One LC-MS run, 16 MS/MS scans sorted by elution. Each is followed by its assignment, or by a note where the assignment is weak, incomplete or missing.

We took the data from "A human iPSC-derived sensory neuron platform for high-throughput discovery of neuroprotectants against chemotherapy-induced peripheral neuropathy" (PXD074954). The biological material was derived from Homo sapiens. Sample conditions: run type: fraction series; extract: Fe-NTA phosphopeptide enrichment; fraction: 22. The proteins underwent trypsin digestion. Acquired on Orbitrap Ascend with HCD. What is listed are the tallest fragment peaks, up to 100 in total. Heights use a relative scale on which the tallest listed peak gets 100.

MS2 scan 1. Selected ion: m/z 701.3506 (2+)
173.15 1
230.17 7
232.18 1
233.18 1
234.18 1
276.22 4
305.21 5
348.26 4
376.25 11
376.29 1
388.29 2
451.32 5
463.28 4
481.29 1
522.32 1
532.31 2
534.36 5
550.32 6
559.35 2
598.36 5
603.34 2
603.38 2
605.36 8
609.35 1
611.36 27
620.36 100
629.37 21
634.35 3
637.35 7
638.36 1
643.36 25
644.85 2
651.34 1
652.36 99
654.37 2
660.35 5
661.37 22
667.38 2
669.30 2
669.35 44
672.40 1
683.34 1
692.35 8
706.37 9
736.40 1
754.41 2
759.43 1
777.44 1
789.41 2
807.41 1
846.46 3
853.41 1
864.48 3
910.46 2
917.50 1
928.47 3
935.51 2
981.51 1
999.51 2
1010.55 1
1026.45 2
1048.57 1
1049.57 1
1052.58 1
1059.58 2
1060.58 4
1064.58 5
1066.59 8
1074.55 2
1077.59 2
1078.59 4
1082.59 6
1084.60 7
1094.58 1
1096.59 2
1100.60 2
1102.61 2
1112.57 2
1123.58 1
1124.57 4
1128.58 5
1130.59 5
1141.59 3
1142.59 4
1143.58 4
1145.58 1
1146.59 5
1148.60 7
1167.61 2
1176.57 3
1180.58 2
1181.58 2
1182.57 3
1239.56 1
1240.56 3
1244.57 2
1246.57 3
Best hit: [+304.2071]-ASSSS[+79.9663]M[+15.9949]K[+304.2071]
Chance of being right: 95%
Other candidates: [+304.2071]-ASSS[+79.9663]SM[+15.9949]K[+304.2071] 5%
The fragments leave the site open.
Organism: Homo sapiens | Measured neutral mass: 1400.687 Da
Identified fragments for the leading candidate:
- parent-H3PO4 2+, 652.36
- parent-CH4SO 2+, 669.35
- b1, 376.25
- b5-H3PO4, 706.37
- parent-H2O 2+, 692.35
- b4, 637.35
- b3, 550.32
- y1, 451.32
- tag ion, 305.21
- y2, 598.36
- y2-CH4SO, 534.36
- b2, 463.28
- a1, 348.26
- y6-H3PO4, 928.47
- y3-H3PO4, 667.38
- y4-H3PO4, 754.41
- y6, 1026.45
- b3-H2O, 532.31
- a3, 522.32
- a4, 609.35
- b6-H3PO4, 853.41

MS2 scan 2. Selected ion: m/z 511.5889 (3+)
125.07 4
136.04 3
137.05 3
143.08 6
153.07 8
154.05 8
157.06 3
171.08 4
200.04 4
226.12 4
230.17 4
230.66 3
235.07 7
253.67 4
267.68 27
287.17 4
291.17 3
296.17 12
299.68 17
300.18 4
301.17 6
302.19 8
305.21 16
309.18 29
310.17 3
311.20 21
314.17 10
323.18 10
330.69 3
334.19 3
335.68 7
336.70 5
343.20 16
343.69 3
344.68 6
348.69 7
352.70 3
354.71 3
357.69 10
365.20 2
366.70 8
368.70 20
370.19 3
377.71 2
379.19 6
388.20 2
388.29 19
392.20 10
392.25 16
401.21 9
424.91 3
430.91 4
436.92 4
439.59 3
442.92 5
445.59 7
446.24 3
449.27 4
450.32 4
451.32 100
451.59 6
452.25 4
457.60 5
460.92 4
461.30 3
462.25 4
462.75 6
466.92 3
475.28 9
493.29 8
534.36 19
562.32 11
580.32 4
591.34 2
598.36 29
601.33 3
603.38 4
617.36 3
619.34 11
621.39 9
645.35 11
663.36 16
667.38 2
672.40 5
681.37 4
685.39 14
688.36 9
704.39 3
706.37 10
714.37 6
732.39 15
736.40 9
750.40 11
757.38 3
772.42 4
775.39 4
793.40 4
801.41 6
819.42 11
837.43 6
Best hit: [+304.2071]-STSTS[+79.9663]SM[+15.9949]K[+304.2071]
Chance of being right: 55%
Other candidates: [+304.2071]-STSTSS[+79.9663]M[+15.9949]K[+304.2071] 25%; [+304.2071]-STST[+79.9663]SSM[+15.9949]K[+304.2071] 10%; [+304.2071]-STS[+79.9663]TSSM[+15.9949]K[+304.2071] 5%
The fragments leave the site open.
Organism: Homo sapiens | Measured neutral mass: 1531.745 Da
Identified fragments for the leading candidate:
- y1, 451.32
- y2, 598.36
- y2-CH4SO 2+, 267.68
- y3-CH4SO 2+, 311.20
- y2-CH4SO, 534.36
- y2 2+, 299.68
- tag ion, 305.21
- y3 2+, 343.20
- b1, 392.25
- b4-H2O, 663.36
- y3, 685.39
- b5-H3PO4, 750.40
- b3-H2O, 562.32
- b2-H2O, 475.28
- y3-CH4SO, 621.39
- b2, 493.29
- b6-H3PO4, 837.43
- b4, 681.37
- b3, 580.32
- y3-H2O 2+, 334.19
- y2-NH3 2+, 291.17
- y4-H3PO4 2+, 377.71
- y3-H2O, 667.38

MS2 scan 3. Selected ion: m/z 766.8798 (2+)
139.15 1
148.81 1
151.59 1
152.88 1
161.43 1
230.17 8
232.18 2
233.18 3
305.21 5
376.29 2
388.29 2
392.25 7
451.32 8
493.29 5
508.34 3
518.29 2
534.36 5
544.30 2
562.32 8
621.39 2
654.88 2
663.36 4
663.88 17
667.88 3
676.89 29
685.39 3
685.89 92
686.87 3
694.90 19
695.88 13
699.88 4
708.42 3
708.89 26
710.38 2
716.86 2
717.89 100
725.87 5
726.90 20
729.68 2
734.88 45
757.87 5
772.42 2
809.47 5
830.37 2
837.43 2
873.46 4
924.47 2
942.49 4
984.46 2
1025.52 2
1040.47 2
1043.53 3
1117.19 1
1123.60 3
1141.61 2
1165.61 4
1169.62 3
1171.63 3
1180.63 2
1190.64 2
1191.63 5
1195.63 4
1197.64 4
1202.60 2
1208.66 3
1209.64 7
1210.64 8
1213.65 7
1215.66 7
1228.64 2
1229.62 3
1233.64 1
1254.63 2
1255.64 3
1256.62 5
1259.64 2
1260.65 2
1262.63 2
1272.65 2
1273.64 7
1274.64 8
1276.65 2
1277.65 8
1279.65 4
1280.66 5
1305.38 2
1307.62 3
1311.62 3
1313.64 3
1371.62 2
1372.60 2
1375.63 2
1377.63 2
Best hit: [+304.2071]-STS[+79.9663]TSSM[+15.9949]K[+304.2071]
Chance of being right: 98%
Other candidates: none
Organism: Homo sapiens | Measured neutral mass: 1531.745 Da
Identified fragments:
- parent-H3PO4 2+, 717.89
- parent-CH4SO 2+, 734.88
- b3-H3PO4, 562.32
- y1, 451.32
- b1, 392.25
- parent-H2O 2+, 757.87
- y2-CH4SO, 534.36
- y5-CH4SO, 809.47
- b2, 493.29
- tag ion, 305.21
- b4-H3PO4, 663.36
- y5, 873.46
- y6-H3PO4, 942.49
- y3, 685.39
- y4-CH4SO, 708.42
- y7-H3PO4, 1043.53
- y3-CH4SO, 621.39
- b7-H3PO4, 984.46
- y4, 772.42
- b6-H3PO4, 837.43
- y6, 1040.47
- b5-H2O, 830.37

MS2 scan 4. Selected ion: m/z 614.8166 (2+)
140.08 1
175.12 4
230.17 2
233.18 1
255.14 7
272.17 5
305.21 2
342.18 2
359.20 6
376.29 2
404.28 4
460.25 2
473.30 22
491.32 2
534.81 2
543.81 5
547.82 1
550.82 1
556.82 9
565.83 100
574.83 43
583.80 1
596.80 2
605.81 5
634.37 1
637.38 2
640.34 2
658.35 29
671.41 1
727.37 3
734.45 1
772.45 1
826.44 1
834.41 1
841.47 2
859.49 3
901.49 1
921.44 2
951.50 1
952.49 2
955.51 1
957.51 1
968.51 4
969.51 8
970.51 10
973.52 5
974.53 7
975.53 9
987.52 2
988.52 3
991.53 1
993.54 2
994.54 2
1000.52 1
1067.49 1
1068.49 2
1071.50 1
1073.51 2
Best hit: [+304.2071]-VS[+79.9663]PTTSPR
Chance of being right: 90%
Other candidates: none
Measured neutral mass: 1227.619 Da
Identified fragments:
- parent-H3PO4 2+, 565.83
- y6, 658.35
- b2-H3PO4, 473.30
- y2-NH3, 255.14
- y3, 359.20
- y2, 272.17
- parent-H2O 2+, 605.81
- b1, 404.28
- y1, 175.12
- y7-H3PO4, 727.37
- b6-H3PO4, 859.49
- y4, 460.25
- a3, 640.34
- a1, 376.29
- y3-NH3, 342.18
- tag ion, 305.21
- b5-H3PO4, 772.45
- b4-H3PO4, 671.41

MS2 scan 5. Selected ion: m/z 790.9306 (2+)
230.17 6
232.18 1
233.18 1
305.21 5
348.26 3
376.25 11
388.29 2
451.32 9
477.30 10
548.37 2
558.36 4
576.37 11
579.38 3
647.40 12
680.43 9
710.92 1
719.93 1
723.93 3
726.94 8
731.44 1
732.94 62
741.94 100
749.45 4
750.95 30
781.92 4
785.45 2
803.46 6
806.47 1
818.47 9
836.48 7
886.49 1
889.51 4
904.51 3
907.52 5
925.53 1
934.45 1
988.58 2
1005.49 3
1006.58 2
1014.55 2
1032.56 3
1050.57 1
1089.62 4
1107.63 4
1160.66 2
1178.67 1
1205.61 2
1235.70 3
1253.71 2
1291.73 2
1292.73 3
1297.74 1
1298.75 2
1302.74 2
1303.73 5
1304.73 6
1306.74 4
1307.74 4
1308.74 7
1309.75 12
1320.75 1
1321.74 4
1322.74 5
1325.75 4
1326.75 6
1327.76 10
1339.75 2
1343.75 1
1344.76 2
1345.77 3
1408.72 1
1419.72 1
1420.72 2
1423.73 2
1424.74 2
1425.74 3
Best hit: [+304.2071]-ATVASS[+79.9663]TQK[+304.2071]
Chance of being right: 75%
Other candidates: [+304.2071]-ATVAS[+79.9663]STQK[+304.2071] 25%
The fragments leave the site open.
Organism: Homo sapiens | Measured neutral mass: 1579.847 Da
Identified fragments for the leading candidate:
- parent-H3PO4 2+, 741.94
- b4, 647.40
- b3, 576.37
- b1, 376.25
- b2, 477.30
- y1, 451.32
- y3, 680.43
- y5-H3PO4, 836.48
- b6-H3PO4, 803.46
- tag ion, 305.21
- y6-H3PO4, 907.52
- parent-H2O 2+, 781.92
- y4-H3PO4, 749.45
- y8-H3PO4, 1107.63
- b3-H2O, 558.36
- a1, 348.26
- y2, 579.38
- b8-H3PO4, 1032.56
- b7-H3PO4, 904.51
- y6, 1005.49
- a3, 548.37
- y8, 1205.61
- y7-H3PO4, 1006.58
- y5, 934.45

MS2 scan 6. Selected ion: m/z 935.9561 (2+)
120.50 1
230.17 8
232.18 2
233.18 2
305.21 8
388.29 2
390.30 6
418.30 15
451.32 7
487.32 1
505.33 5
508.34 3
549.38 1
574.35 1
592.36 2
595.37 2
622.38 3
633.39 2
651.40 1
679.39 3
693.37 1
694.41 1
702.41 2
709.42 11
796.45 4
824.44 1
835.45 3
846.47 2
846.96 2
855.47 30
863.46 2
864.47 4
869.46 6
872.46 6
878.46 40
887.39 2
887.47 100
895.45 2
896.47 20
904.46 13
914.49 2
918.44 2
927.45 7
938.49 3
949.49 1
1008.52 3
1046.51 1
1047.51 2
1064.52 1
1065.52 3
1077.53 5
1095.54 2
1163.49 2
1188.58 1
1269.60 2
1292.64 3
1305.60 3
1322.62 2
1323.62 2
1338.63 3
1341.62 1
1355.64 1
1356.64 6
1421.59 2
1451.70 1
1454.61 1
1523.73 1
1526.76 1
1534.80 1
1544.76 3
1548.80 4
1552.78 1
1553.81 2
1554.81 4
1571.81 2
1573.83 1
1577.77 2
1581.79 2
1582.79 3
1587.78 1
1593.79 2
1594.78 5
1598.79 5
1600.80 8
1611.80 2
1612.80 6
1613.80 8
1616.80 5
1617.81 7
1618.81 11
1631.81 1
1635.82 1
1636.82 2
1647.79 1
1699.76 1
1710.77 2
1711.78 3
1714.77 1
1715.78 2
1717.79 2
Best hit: [+304.2071]-LSSSS[+79.9663]SNDSGNK[+304.2071]
Chance of being right: 55%
Other candidates: [+304.2071]-LSSSSS[+79.9663]NDSGNK[+304.2071] 40%; [+304.2071]-LSSS[+79.9663]SSNDSGNK[+304.2071] 5%
The fragments leave the site open.
Organism: Homo sapiens | Measured neutral mass: 1869.898 Da
Identified fragments for the leading candidate:
- b1, 418.30
- y4, 709.42
- tag ion, 305.21
- parent-NH3 2+, 927.45
- y1, 451.32
- a1, 390.30
- b2, 505.33
- b6-H3PO4, 835.45
- y3, 622.38
- b4, 679.39
- y6, 938.49
- b3, 592.36
- b11-H3PO4 isotope, 1323.62
- b11-H3PO4, 1322.62
- b8-H3PO4, 1064.52
- b7-H3PO4, 949.49
- b2-H2O, 487.32
- y5, 824.44
- b3-H2O, 574.35
- y11-H3PO4, 1355.64
- a4, 651.40

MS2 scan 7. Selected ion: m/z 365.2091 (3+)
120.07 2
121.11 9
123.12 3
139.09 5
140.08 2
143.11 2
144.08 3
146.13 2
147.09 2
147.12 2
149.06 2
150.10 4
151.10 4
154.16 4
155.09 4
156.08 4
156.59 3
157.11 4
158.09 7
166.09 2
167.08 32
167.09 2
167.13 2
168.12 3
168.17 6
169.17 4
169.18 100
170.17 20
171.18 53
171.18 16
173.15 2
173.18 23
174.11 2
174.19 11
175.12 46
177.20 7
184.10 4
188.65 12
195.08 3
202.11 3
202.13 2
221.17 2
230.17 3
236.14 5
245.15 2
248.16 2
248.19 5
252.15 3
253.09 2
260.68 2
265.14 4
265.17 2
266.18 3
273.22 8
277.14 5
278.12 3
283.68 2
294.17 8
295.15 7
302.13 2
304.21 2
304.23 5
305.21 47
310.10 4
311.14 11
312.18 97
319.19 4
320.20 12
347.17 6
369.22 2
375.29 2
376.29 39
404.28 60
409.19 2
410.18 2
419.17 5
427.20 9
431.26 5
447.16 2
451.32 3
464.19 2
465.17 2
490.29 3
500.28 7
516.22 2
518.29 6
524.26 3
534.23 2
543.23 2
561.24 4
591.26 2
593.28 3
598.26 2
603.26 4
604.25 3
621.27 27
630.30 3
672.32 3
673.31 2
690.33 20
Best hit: not identified
Measured neutral mass: 1092.605 Da

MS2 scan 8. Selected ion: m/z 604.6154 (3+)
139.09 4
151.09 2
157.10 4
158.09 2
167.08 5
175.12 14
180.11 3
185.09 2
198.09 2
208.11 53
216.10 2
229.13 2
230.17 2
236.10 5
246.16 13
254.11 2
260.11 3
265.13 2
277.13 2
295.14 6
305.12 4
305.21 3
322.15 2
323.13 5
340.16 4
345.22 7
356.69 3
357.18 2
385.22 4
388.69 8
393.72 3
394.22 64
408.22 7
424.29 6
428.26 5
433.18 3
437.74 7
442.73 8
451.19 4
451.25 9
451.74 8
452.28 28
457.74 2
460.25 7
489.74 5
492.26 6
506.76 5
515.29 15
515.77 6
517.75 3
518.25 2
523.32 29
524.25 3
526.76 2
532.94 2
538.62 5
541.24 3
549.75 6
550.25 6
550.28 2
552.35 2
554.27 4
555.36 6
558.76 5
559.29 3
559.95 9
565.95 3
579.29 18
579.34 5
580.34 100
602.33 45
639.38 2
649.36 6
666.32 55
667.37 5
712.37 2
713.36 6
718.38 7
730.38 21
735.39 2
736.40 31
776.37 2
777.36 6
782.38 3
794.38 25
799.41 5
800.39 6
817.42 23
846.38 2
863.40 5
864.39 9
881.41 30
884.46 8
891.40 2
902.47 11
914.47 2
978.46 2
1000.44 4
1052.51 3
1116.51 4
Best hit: [+304.2071]-FAGSS[+79.9663]PSQSSM[+15.9949]VAR
Chance of being right: 99%
Other candidates: none
Organism: Homo sapiens | Measured neutral mass: 1810.824 Da
Identified fragments:
- b3, 580.34
- y6, 666.32
- y6-CH4SO, 602.33
- b5-H3PO4, 736.40
- y8, 881.41
- b2, 523.32
- b1, 452.28
- y7, 794.38
- y8-CH4SO, 817.42
- y7-CH4SO, 730.38
- y5, 579.29
- y5-CH4SO, 515.29
- y1, 175.12
- y2, 246.16
- y8-NH3, 864.39
- y7-H2O 2+, 388.69
- y3, 345.22
- a1, 424.29
- y7-NH3, 777.36
- b4-H2O, 649.36
- y4, 492.26
- internal PS-H2O, 167.08
- y9 2+, 489.74
- y8-H2O, 863.40
- y4-CH4SO, 428.26
- b4, 667.37
- internal PS-CO, 157.10
- b7-H2O, 1000.44
- tag ion, 305.21
- y10-H3PO4 2+, 524.25
- y7-H2O, 776.37
- internal SQ, 216.10
- y9-CH4SO, 914.47
- y9, 978.46
- internal SQ-H2O, 198.09
- internal PS, 185.09
- y2-NH3, 229.13
- y1-NH3, 158.09
- a3, 552.35
- a4, 639.38
- y9-CH4SO 2+, 457.74

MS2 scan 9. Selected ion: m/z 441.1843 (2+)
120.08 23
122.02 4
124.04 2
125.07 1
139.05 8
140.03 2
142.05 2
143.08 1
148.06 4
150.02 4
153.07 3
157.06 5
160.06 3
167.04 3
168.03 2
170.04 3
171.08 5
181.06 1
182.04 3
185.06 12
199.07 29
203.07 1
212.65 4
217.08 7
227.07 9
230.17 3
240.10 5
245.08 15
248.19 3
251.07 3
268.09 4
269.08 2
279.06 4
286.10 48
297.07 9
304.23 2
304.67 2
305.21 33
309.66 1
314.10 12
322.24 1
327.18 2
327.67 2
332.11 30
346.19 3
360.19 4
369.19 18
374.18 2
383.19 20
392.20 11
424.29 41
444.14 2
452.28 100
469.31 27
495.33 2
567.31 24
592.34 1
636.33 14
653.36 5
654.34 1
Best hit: no confident match
Measured neutral mass: 880.354 Da

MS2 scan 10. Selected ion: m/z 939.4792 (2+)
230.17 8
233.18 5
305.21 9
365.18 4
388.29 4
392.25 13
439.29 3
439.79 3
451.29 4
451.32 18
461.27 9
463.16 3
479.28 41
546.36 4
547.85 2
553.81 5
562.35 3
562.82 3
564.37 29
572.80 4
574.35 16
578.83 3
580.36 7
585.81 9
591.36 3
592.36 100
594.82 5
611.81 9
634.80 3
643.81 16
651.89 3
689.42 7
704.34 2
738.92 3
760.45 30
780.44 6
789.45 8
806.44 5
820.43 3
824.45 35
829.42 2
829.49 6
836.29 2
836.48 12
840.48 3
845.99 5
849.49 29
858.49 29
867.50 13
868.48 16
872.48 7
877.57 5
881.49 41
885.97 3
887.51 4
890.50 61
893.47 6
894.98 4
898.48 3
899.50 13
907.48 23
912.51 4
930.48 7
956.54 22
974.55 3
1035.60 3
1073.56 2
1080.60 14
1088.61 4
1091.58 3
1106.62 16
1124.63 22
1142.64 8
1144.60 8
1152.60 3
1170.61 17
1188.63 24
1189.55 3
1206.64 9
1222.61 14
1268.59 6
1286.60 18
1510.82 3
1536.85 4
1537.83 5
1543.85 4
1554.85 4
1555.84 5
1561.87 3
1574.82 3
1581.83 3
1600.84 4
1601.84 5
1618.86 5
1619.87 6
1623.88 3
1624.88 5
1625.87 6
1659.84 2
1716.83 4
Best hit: [+304.2071]-SSLPPTS[+79.9663]PM[+15.9949]EK[+304.2071]
Chance of being right: 99%
Other candidates: none
Organism: Homo sapiens | Measured neutral mass: 1876.944 Da
Identified fragments:
- b3, 592.36
- parent-H3PO4 2+, 890.50
- b2, 479.28
- y4, 824.45
- y4-CH4SO, 760.45
- a3, 564.37
- y8-H3PO4, 1188.63
- parent-CH4SO 2+, 907.48
- b7-H3PO4, 956.54
- y1, 451.32
- y8, 1286.60
- b3-H2O, 574.35
- y8 2+, 643.81
- y8-CH4SO, 1222.61
- b1, 392.25
- y8-CH4SO 2+, 611.81
- b2-H2O, 461.27
- tag ion, 305.21
- b4, 689.42
- parent-H2O 2+, 930.48
- y2, 580.36
- y5-H3PO4, 893.47
- y8-H2O, 1268.59
- y8-H3PO4 2+, 594.82
- y4-H2O, 806.44
- a2, 451.29
- b6, 887.51
- y7, 1189.55
- y8-H2O 2+, 634.80
- y2-H2O, 562.35
- y7-H3PO4, 1091.58
- internal PPTS[+79.9663], 463.16

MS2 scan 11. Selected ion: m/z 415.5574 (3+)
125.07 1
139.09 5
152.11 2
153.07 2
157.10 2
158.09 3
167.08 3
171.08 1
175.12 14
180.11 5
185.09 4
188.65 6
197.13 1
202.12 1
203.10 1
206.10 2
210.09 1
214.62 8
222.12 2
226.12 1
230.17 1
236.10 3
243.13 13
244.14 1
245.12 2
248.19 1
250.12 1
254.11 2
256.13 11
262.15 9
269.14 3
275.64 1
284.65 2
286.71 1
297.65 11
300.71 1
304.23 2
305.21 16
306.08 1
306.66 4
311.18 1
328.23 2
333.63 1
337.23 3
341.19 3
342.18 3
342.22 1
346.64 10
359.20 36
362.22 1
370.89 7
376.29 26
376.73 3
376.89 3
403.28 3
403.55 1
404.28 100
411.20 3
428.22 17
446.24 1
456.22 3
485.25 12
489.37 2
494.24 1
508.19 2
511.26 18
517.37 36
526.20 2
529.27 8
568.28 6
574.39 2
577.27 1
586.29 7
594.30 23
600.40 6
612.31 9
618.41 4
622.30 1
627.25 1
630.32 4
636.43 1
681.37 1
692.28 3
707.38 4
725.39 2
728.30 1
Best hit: [+304.2071]-VLTTS[+79.9663]PSR
Chance of being right: 99%
Other candidates: none
Organism: Homo sapiens | Measured neutral mass: 1243.650 Da
Identified fragments:
- b1, 404.28
- b2, 517.37
- y3, 359.20
- a1, 376.29
- y4-H3PO4, 428.22
- tag ion, 305.21
- y1, 175.12
- y2, 262.15
- y4-H3PO4 2+, 214.62
- y5-H3PO4, 529.27
- b3-H2O, 600.40
- y3 2+, 180.11
- y6-H3PO4, 630.32
- internal PS, 185.09
- b3, 618.41
- internal PS-H2O, 167.08
- y3-NH3, 342.18
- y1-NH3, 158.09
- y3-H2O, 341.19
- a2, 489.37
- y4, 526.20
- internal PS-CO, 157.10
- y2-NH3, 245.12
- y4-H2O, 508.19
- y6, 728.30
- y5, 627.25
- y2-H2O, 244.14
- internal TT, 203.10

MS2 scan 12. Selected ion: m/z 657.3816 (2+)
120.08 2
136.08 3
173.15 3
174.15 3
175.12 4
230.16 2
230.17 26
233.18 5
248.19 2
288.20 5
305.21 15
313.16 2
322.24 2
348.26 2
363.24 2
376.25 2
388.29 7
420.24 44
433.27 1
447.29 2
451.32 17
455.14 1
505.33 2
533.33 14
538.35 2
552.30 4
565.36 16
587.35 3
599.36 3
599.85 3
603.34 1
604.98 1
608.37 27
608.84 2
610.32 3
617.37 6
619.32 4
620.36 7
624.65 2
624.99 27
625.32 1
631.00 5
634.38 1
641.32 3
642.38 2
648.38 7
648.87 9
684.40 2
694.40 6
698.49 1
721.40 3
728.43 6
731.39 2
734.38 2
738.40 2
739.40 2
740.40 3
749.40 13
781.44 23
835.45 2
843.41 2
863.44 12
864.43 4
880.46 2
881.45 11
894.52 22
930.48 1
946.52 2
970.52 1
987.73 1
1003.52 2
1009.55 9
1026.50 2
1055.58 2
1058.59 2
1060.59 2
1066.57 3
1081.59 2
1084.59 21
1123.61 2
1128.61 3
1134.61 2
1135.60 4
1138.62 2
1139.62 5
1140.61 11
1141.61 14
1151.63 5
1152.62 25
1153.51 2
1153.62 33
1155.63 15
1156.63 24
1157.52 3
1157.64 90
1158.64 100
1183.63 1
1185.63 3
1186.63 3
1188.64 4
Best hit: unassigned
Measured neutral mass: 1312.749 Da

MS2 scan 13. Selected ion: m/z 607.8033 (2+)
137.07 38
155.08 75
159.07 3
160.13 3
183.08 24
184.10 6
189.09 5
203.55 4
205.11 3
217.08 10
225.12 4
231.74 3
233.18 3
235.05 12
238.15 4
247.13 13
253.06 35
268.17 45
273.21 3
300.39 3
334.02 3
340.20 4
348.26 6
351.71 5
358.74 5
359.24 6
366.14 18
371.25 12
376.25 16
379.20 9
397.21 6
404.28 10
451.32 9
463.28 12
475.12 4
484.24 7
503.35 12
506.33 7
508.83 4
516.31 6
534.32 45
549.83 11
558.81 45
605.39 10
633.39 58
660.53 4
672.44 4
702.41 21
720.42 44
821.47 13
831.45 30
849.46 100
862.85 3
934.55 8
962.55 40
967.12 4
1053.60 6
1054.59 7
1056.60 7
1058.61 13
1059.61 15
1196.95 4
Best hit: not identified
Measured neutral mass: 1213.592 Da

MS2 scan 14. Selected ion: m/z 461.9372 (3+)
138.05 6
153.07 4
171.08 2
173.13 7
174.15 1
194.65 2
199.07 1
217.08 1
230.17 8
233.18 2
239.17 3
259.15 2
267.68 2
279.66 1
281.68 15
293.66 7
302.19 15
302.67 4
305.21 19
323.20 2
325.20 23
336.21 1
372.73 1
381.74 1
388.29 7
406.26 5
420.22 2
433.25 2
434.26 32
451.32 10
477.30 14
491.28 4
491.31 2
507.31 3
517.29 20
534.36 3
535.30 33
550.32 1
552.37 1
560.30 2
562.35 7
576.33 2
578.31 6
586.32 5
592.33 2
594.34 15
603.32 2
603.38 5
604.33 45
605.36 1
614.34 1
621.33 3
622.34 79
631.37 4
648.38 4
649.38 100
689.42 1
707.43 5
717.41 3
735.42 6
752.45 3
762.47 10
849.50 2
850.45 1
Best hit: [+304.2071]-TEAEPTK[+304.2071]
Chance of being right: 40%
Other candidates: another sequence or form 60%
Measured neutral mass: 1382.790 Da
Identified fragments:
- b2, 535.30
- b2-H2O, 517.29
- tag ion, 305.21
- y1, 451.32
- b1, 406.26
- a2, 507.31
- y2-H2O, 534.36
- y2-H2O 2+, 267.68
- y5, 849.50
- y2, 552.37

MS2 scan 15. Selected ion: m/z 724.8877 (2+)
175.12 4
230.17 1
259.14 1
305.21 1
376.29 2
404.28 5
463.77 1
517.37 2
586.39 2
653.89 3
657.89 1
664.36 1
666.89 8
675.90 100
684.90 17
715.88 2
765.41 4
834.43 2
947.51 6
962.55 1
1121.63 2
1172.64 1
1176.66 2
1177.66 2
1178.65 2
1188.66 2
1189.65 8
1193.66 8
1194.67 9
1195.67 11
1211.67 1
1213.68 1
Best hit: [+304.2071]-VLS[+79.9663]TSSTLTR
Chance of being right: 98%
Other candidates: none
Organism: Homo sapiens | Measured neutral mass: 1447.761 Da
Identified fragments:
- parent-H3PO4 2+, 675.90
- y9-H3PO4, 947.51
- b1, 404.28
- y7, 765.41
- y1, 175.12
- b3-H3PO4, 586.39
- parent-H2O 2+, 715.88
- a1, 376.29
- y8-H3PO4, 834.43
- b2, 517.37
- b7-H3PO4, 962.55
- y2-NH3, 259.14
- tag ion, 305.21
- y6, 664.36

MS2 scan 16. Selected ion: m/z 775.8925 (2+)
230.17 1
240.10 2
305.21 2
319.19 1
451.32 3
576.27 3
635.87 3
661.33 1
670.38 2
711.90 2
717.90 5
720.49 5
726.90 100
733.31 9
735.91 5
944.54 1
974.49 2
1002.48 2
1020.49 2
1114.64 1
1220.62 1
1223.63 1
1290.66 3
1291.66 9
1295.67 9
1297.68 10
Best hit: unassigned
Measured neutral mass: 1549.770 Da